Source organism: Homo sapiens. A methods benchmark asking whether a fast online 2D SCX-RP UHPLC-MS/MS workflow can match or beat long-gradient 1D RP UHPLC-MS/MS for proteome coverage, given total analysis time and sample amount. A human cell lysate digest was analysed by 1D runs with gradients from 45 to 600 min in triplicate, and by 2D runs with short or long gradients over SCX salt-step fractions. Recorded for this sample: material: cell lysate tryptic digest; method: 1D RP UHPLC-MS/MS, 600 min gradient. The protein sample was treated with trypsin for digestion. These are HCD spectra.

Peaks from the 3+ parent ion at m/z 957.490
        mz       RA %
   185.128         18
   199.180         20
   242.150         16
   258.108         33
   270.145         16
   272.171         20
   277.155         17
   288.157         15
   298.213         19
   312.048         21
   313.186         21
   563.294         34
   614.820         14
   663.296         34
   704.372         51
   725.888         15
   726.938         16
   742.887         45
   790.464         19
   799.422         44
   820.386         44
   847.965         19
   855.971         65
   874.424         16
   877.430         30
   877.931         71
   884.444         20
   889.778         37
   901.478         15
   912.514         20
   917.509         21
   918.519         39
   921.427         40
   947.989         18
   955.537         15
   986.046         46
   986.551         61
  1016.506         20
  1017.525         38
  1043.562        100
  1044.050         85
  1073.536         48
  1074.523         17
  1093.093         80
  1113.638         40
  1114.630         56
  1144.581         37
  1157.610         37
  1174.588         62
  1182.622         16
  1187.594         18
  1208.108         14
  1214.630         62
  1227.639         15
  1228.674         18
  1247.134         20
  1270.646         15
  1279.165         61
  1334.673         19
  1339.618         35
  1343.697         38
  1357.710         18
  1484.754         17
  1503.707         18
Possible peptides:
1. LAQENEVDFILLGGDLFHENKPSRK isolated at M+1	70%
2. LAQ[+0.9840]ENEVDFILLGGDLFHENKPSRK	15%
3. LAQEN[+0.9840]EVDFILLGGDLFHENKPSRK	5%
Organism: Homo sapiens; Measured neutral mass: 2869.448 Da (M+1 peak)
Peaks accounted for, taking the likeliest candidate: y18++ (1043.562); y19++ (1093.093); y15++ (855.971); y21++ (1214.630); y17++ iso1 (986.551); y22++ (1279.165); y17++ (986.046); y13++ (742.887); y14++ (799.422); y20++ (1157.610); y9-NH3++ (563.294); b3 (313.186); y16++ (912.514); y23-NH3++ (1334.673); b2 (185.128); y13 (1484.754); y22-NH3++ (1270.646)